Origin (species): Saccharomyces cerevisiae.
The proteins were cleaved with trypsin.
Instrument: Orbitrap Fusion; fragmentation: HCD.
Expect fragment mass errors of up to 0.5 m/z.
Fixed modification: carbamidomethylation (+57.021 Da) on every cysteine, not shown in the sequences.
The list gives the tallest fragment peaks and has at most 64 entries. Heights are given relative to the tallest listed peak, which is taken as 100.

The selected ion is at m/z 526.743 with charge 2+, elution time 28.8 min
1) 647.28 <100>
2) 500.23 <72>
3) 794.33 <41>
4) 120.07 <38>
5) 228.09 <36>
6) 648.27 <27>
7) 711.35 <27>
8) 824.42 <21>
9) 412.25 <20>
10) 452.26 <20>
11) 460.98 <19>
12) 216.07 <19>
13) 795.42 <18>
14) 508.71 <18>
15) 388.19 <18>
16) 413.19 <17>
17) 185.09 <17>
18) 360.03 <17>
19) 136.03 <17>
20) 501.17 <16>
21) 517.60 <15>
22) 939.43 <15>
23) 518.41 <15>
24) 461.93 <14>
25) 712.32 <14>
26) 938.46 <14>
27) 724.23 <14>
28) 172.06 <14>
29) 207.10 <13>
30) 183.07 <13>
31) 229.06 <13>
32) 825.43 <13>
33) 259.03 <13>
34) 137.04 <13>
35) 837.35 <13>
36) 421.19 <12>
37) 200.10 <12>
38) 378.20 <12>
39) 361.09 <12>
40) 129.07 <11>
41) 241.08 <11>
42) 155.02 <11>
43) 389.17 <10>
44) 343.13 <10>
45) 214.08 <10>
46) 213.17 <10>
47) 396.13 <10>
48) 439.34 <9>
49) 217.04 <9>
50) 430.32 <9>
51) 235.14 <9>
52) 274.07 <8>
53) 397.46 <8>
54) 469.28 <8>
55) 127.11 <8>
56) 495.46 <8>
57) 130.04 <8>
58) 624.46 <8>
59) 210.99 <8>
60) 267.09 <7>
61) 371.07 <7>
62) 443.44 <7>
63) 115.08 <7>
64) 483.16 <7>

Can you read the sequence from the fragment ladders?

At charge 2+, a precursor m/z of 526.743 gives a neutral mass of 1051.471 Da.

y series, read from the C-terminus, starting from water plus a proton (19.018):
y(n) 185.09: +166.07 = residues not identified by this step
y(n) 413.19: +228.10 = a gap (could be D + L/I, or E + V, or M + P, or N + N, in either order)
y(n) 500.23: +87.04 = S
y(n) 647.28: +147.05 = F
y(n) 794.33: +147.05 = F
y(n) 938.46: +144.13 = a gap (could be G + S, in either order)
From the last y ion up to MH+: 114.02 = a gap consistent with N, or G + G

Starting from a proton (1.007), the b series reads from the N-terminus:
b(n) 115.08: +114.07 = a gap consistent with N, or G + G
b(n) 172.06: +56.98 = G
b(n) 259.03: +86.97 = S

These steps get as far as (114.07 Da)GSFFS(228.10 Da)(166.07 Da), leaving the gaps open.

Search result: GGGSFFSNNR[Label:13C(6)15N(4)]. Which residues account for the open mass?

Gap 114.07 -> GG (114.043)
Gap 228.10 -> NN (228.086)
Gap 166.07 -> R[Label:13C(6)15N(4)] (166.109)
Whole peptide: calculated 1051.471 Da, measured 1051.471.

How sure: 99%
Marked peaks:
| m/z | ion |
|---|---|
| 185.09 | y1+ +R[Label:13C(6)15N(4)] |
| 413.19 | y3+ +NN |
| 500.23 | y4+ +S |
| 647.28 | y5+ +F |
| 794.33 | y6+ +F |
| 938.46 | y8+ +GS |
| 115.08 | b2+ +GG |
| 172.06 | b3+ +G |
| 259.03 | b4+ +S |
| 396.13 | y3-NH3+ |
| 483.16 | y4-NH3+ |
| 241.08 | b4-H2O+ |
| 388.19 | b5-H2O+ |
| 517.60 | parent-H2O++ |
| 120.07 | imm F |
| 501.17 | y4+ M+1 |
| 648.27 | y5+ M+1 |
| 795.42 | y6+ M+1 |